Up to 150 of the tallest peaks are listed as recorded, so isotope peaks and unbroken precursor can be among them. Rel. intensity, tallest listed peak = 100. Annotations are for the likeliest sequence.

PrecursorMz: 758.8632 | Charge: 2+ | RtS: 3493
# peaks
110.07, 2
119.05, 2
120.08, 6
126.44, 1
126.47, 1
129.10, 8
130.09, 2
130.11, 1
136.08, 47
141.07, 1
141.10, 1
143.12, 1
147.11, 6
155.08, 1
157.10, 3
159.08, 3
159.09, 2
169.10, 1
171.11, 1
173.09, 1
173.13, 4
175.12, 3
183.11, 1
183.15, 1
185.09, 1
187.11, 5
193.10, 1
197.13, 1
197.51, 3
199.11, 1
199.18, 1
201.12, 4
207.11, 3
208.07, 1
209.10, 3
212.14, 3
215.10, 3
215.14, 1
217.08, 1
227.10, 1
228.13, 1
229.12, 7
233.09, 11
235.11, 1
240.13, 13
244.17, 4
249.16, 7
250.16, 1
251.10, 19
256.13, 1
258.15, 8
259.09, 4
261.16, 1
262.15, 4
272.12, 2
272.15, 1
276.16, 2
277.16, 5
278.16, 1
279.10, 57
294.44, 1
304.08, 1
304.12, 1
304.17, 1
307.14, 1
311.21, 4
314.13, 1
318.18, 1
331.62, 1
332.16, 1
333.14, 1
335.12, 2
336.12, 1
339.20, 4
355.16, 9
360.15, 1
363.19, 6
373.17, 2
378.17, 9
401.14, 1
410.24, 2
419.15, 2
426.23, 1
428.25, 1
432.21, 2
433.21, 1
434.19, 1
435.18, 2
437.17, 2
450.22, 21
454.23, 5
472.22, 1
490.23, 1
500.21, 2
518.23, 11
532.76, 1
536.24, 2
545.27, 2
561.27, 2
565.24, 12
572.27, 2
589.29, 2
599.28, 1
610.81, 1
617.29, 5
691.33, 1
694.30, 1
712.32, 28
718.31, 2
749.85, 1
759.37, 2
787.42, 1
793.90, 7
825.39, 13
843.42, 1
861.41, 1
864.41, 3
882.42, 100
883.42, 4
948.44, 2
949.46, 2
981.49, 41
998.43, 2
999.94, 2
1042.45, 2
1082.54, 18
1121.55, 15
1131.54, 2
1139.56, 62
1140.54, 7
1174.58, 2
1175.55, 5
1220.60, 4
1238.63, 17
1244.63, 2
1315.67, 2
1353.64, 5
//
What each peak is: y8 (882.42), y11 (1139.56), b2 (279.10), immonium Y (136.08), y9 (981.49), y6 (712.32), y4 (450.22), a2 (251.10), y10 (1082.54), y12 (1238.63), y11-H2O (1121.55), y7 (825.39), y5 (565.24), b5-H2O (518.23), b3 (378.17), y1-H2O (129.10), y2-H2O (258.15), y1 (147.11), immonium F (120.08), y3 (363.19), internal-DV-CO (187.11), y13 (1353.64), b6-H2O (617.29), internal-TV (201.12), internal-TV-CO (173.13), y12-H2O (1220.60), internal-DV (215.10), internal-GT (159.08), internal-VG (157.10), y8-H2O (864.41), y4-H2O (432.21), b5 (536.24), b4 (435.18), y1-NH3 (130.09), y2 (276.16), internal-DVGT (373.17), internal-FDSS (437.17), internal-DVG (272.12), internal-TV-H2O (183.11), y4-H2O isotope (433.21), y6-H2O (694.30), y12-H2O++ (610.81), internal-SE (217.08), internal-GL-CO (143.12), internal-GLF (318.18), internal-GL (171.11), internal-LF (261.16), internal-GT-H2O (141.07), y1-H2O isotope (130.11)
What it could be:
#1 YDVGTVGLFDSSEK, 0.99
Elemental formula: C67H101N15O25; Theoretical neutral mass: 1515.7093 Da; Explained intensity: 74%; Bonds covered: 13 of 13; Precursor neutral mass: 1515.712 Da

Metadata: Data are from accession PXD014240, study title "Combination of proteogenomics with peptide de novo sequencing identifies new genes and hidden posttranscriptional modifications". The sample comes from Sordaria macrospora. Conditions of this sample: strain: R19027 (wild type); genotype: wild type; genome: PRJNA391581; material: mycelium; time: 7 days; medium: BMM liquid medium; method: trypsin digestion, pH 8. The peptides come from proteins digested with trypsin.